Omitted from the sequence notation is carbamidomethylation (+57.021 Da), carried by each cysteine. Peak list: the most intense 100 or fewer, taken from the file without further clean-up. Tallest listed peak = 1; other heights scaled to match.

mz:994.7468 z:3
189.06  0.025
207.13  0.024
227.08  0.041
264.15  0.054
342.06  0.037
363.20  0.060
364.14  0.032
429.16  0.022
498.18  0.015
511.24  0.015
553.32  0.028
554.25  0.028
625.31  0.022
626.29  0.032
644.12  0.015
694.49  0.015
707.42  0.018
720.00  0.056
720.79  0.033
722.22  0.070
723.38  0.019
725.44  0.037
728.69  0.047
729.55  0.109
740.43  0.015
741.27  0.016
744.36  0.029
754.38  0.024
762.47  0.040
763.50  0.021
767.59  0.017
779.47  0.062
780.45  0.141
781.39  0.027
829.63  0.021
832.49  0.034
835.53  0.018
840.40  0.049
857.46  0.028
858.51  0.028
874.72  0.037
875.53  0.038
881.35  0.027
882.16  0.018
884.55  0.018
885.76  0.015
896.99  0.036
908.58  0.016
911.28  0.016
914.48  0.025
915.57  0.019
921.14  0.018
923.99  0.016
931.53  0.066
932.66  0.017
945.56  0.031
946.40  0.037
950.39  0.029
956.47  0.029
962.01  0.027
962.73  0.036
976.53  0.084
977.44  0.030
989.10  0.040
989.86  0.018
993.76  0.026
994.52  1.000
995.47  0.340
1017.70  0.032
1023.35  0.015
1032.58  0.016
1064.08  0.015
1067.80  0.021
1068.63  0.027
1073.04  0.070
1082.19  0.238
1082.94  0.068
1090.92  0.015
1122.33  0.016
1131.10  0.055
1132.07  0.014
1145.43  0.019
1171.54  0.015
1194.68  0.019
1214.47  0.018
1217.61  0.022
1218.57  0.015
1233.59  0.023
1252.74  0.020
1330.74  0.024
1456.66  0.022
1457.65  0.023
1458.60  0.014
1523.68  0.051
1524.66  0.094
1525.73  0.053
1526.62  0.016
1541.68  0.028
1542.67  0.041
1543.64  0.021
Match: R[Label:13C(6)15N(4)]PGTQGHLGPEK[Label:13C(6)15N(2)]EEEES[Phospho]DGEPEDSSTS
Estimated confidence: confident, 99%
PTMs: a heavy SILAC label on R1, a heavy SILAC label on K12 and phosphorylation on S17; Calculated mass: 2981.2166 Da; From protein: DIS3-like exonuclease 2 (DIS3L2, Q8IYB7); Order not shown by the fragments: R1-P2, G3-H7, P10-E15, G19-E20, E22-S25, T26-S27
What each peak is: y2 +TS = 207.13, y6 = 625.31, y7 +P = 722.22, y9 +GE = 908.58, y10 +D = 1023.35, b2 +R[Label:13C(6)15N(4)]P = 264.15, b7 = 744.36, b8 +L = 857.46, b8^2 = 429.16, b9 +G = 914.48, b15^2 = 832.49, b16^2 +E = 896.99, b20^2 = 1131.10, y2-H2O = 189.06, y4-H2O = 363.20, b8-NH3 = 840.40, b13-H2O^2 = 694.49, b17-H3PO4^2 = 931.53, b19-H3PO4^2 = 1017.70, b20-H3PO4^2 = 1082.19, b23-H3PO4^2 = 1252.74, b23-H3PO4^3 = 835.53, y7 iso1 = 723.38, b9 iso1 = 915.57

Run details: This sample is of Homo sapiens origin. For these measurements the instrument was Orbitrap Fusion. MS2 resolution: low (0.5 m/z tolerance).